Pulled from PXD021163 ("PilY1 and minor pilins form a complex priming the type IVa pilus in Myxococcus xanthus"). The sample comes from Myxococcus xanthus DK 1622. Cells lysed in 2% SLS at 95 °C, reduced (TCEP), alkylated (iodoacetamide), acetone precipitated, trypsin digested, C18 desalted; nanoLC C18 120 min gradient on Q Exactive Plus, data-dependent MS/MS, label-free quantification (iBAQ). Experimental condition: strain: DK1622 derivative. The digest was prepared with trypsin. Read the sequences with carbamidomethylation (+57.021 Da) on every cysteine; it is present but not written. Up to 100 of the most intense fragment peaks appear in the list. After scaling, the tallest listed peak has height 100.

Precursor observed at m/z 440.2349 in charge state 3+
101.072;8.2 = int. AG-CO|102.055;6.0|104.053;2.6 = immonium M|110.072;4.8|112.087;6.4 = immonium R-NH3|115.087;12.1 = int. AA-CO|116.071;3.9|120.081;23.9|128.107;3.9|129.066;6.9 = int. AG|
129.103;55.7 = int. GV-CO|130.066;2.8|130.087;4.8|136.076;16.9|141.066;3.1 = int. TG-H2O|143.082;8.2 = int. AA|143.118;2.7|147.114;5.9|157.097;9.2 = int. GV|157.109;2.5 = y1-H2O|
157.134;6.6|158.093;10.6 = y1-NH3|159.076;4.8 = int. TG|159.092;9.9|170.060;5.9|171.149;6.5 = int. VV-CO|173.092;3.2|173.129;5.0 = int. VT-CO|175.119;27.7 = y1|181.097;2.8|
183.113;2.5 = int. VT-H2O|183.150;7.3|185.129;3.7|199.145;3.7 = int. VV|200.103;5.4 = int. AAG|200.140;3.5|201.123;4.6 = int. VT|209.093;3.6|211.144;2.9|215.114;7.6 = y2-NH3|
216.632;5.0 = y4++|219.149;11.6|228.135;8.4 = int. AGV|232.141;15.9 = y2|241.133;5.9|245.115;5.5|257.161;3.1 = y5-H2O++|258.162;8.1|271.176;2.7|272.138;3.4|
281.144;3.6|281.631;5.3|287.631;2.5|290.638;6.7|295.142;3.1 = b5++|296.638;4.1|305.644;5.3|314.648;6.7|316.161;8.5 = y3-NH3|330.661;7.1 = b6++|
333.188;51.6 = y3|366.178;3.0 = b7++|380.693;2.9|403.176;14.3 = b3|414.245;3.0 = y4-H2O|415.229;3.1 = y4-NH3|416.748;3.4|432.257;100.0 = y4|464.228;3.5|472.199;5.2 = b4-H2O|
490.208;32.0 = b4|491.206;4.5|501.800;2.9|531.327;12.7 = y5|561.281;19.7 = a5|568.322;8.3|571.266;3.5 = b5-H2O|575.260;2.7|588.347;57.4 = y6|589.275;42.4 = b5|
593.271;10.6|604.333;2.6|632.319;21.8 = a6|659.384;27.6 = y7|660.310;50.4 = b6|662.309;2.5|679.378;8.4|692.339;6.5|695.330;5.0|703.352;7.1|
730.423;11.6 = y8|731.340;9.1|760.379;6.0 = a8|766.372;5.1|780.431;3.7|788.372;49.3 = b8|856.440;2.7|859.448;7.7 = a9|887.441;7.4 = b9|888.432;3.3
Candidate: RMDSVAAGVVTGR (secure, 99%)
PTMs: none | Molecular formula: C53H95N19O18S | Precursor mass error: +0.4 ppm | Share of listed intensity explained: 73% | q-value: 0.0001 | Order taken from the database: R1-D3